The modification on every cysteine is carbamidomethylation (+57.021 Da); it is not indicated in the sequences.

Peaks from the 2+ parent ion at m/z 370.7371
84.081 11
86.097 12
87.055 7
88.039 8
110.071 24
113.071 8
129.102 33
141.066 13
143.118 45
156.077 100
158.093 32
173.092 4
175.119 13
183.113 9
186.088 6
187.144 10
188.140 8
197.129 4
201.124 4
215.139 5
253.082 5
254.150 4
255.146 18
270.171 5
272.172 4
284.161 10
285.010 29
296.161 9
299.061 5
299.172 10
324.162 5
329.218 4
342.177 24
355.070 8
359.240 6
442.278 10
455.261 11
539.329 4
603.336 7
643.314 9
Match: unassigned
Precursor neutral mass: 739.460 Da

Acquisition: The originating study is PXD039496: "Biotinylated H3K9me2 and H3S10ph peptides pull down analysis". Source species: Mus musculus. Conditions of this sample: strain: EGFP-SSC cell line; material: spermatogonial stem cell lysate; treatment: H3S10ph peptide bait; time: 48 h differentiation co-culture; extract: biotin-streptavidin peptide pull-down, on-bead digest. The sample was digested using trypsin. Tandem mass spectra were obtained on Orbitrap Fusion Lumos. These are deconvoluted peaks, so an ion of higher charge, the precursor included, can appear at its 1+ m/z.